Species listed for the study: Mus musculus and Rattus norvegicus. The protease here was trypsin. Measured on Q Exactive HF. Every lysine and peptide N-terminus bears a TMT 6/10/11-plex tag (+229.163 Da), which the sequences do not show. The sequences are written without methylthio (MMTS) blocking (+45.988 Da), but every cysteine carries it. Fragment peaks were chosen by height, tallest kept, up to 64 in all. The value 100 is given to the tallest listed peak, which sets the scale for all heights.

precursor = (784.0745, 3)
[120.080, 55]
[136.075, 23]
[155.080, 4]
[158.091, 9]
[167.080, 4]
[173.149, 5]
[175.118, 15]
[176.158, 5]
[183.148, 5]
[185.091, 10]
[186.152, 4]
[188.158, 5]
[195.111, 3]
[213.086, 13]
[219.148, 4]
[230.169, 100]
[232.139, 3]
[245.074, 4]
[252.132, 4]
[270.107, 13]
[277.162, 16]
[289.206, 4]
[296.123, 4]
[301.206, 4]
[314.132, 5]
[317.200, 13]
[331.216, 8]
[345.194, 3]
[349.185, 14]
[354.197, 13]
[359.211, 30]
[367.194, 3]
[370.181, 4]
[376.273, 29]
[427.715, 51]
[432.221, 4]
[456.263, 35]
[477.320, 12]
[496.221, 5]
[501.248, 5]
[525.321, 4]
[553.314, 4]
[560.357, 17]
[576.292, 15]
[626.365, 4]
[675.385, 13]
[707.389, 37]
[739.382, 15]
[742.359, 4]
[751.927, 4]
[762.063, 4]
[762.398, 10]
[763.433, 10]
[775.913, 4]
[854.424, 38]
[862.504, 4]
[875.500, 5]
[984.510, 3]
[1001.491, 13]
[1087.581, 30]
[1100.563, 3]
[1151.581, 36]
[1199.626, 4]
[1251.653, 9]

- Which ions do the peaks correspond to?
  376.273 [y1], 477.320 [y2], 739.382 [y4], 1151.581 [y8], 576.292 [y8++], 359.211 [b1], 456.263 [b2], 553.314 [b3], 707.389 [b5], 854.424 [b6], 1001.491 [b7], 1100.563 [b8], 1199.626 [b9], 560.357 [y3-CH4SO], 675.385 [y4-CH4SO], 875.500 [y6-CH4SO], 1087.581 [y8-CH4SO], 331.216 [a1], 525.321 [a3], 155.080 [internal-PG], 185.091 [internal-PD-CO], 195.111 [internal-PP], 213.086 [internal-PD], 252.132 [internal-PPG], 296.123 [internal-PDT-H2O], 314.132 [internal-PDT], 349.185 [internal-PPPG], 496.221 [internal-PPPGM(ox)], 120.080 [imm F], 230.169 [cleaved tag]

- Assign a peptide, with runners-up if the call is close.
  EPPPGM(ox)FVVPDTVDM(ox)TK (strong, 90%)

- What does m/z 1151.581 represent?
  m/z 1151.581 is due to y8, that is, the last 8 residues (PDTVDMTK), charge 1+.

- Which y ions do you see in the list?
  y1, y2, y4 and y8.